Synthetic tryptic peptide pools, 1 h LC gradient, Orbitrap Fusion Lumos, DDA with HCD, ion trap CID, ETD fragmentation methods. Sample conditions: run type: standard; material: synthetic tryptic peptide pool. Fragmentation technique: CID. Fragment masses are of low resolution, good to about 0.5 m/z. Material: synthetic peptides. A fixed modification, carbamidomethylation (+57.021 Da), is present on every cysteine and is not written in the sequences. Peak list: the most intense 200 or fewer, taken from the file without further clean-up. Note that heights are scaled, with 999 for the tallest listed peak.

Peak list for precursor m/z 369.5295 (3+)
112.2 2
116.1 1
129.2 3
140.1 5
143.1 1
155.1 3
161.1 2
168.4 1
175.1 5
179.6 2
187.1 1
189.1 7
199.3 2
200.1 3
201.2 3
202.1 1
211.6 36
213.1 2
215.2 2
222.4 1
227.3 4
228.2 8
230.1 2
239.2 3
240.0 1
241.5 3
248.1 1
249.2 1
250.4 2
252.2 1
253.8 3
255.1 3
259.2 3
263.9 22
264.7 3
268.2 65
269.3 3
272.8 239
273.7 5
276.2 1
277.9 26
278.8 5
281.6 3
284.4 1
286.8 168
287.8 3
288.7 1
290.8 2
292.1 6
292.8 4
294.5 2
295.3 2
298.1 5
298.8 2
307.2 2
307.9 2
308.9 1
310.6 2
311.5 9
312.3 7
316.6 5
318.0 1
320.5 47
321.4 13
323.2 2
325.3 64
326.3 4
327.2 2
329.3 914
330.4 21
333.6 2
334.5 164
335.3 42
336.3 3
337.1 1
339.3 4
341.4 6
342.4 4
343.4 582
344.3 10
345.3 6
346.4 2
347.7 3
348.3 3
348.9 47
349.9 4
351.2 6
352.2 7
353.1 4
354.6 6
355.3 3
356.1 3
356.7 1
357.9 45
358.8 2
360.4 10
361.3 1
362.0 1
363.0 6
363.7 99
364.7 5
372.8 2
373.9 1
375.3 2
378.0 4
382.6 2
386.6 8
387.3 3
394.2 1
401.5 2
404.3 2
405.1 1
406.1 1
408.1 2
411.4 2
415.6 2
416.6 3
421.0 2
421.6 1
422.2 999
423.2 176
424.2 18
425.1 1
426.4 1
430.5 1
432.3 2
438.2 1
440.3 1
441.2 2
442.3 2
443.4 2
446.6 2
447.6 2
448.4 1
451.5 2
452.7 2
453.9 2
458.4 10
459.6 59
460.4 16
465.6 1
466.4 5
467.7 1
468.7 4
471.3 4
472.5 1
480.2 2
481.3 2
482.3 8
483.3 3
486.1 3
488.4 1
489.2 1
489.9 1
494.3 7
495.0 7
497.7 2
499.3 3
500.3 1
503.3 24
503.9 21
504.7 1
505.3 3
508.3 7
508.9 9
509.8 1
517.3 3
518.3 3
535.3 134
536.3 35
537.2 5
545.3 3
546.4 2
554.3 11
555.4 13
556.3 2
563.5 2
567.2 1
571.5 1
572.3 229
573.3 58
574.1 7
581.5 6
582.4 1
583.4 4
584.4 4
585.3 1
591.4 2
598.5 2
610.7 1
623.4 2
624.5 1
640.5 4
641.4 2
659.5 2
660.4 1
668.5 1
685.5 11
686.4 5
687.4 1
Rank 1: TSRNIISCR (near certain)
Modifications: only the fixed ones | Monoisotopic mass: 1105.5662 Da | Cleavages seen: 3 of 8
Fragment ions: 422.2 y3 +SCR, 211.6 y3^2, 535.3 y4 +I, 268.2 y4^2, 503.3 y8^2, 572.3 b5, 286.8 b5^2, 343.4 b6^2 +I, 334.5 b6-H2O^2, 363.7 precursor-H2O^3, 423.2 y3 M+1, 536.3 y4 M+1, 573.3 b5 M+1